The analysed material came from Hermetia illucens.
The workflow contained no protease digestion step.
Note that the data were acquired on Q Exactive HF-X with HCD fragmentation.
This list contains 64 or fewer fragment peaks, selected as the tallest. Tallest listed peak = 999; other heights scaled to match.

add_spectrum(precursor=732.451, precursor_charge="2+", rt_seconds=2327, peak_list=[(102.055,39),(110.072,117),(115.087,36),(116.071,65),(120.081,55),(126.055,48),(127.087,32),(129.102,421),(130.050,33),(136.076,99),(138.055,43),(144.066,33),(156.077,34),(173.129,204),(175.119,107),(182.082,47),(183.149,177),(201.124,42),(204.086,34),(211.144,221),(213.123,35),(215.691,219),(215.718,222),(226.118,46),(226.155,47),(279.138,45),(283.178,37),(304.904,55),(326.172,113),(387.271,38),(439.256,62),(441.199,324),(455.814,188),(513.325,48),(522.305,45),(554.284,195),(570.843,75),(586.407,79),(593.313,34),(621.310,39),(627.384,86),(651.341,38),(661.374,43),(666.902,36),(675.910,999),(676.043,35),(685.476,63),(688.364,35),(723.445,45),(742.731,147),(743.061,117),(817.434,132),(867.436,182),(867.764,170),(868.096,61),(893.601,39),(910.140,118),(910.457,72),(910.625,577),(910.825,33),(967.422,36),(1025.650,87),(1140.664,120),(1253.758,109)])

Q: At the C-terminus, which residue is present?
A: R, arginine.

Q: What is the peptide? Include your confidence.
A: IPLDDPKVAKVLR, probability 99%

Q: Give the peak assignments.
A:
y1: 175.119
a2: 183.149
b2: 211.144
internal PK: 226.155
internal PLD: 326.172
y3: 387.271
b4: 439.256
internal PLDD: 441.199
y8++: 455.814
y9++: 513.325
b5: 554.284
y10++: 570.843
y5: 586.407
y11++: 627.384
b6: 651.341
y12-H2O++: 666.902
y12++: 675.910
y6: 685.476
p-H2O++: 723.445
y8-NH3: 893.601
y8: 910.625
y9: 1025.650
y10: 1140.664
y11: 1253.758

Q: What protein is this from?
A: Uncharacterized protein (HERILL_LOCUS6160, A0A7R8UMF6), residues 17 to 29.

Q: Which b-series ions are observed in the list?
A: b2, b4, b5 and b6.

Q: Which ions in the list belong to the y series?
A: y1, y3, y5, y6, y8, y9, y10, y11 and y12.